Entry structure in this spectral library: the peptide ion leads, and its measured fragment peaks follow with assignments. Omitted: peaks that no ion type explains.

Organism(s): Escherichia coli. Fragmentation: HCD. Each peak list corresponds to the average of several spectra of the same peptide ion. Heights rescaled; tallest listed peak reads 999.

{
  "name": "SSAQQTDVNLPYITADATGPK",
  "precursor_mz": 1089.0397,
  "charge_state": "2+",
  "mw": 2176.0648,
  "peaks": [[157.061, 62, "b2-H2O"], [175.071, 79, "b2"], [200.103, 181, "internal AQ"], [226.155, 43, "y2-H2O"], [228.098, 157, "b3-H2O"], [244.166, 123, "y2"], [246.108, 59, "b3"], [257.124, 102, "internal QQ"], [261.123, 145, "internal PY"], [287.135, 48, "internal SAQ"], [301.187, 162, "y3"], [328.161, 51, "internal AQQ"], [329.146, 50, "internal DVN"], [356.156, 42, "b4-H2O"], [374.167, 146, "b4"], [402.235, 159, "y4"], [473.202, 30, "internal QQTD"], [473.272, 231, "y5"], [502.225, 94, "b5"], [588.299, 128, "y6"], [659.336, 119, "y7"], [661.321, 76, "internal PYITAD"], [718.298, 67, "b7"], [760.384, 273, "y8"], [799.360, 52, "b8-H2O"], [817.370, 54, "b8"], [873.467, 107, "y9"], [1036.529, 51, "y10"], [1044.496, 103, "b10"], [1115.574, 59, "y11-H2O"], [1133.584, 999, "y11"], [1246.667, 173, "y12"], [1360.711, 280, "y13"], [1459.776, 95, "y14"], [1574.804, 110, "y15"], [1675.851, 135, "y16"]]
}
Estimated probability: 0.99

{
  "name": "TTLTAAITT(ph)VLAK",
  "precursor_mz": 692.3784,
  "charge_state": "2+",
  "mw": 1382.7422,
  "peaks": [[129.102, 198, "y1-H2O"], [130.086, 341, "y1-NH3"], [147.113, 259, "y1"], [175.107, 316, "a2"], [185.092, 510, "b2-H2O"], [201.123, 999, "y2-NH3"], [203.102, 425, "b2"], [218.149, 193, "y2"], [244.129, 86, "internal TAA"], [298.176, 442, "b3-H2O"], [331.233, 205, "y3"], [399.223, 170, "b4-H2O"], [417.233, 97, "b4"], [430.302, 167, "y4"], [470.260, 91, "b5-H2O"], [513.338, 250, "y5-H3PO4"], [614.387, 195, "y6-H3PO4"], [727.469, 135, "y7-H3PO4"], [798.504, 175, "y8-H3PO4"], [825.444, 138, "y7"], [869.540, 133, "y9-H3PO4"], [896.484, 170, "y8"], [967.522, 140, "y9"], [970.594, 127, "y10-H3PO4"], [1068.570, 180, "y10"]]
}
Estimated probability: 0.85
Alternatives: TTLTAAIT(ph)TVLAK (prob. 0.10)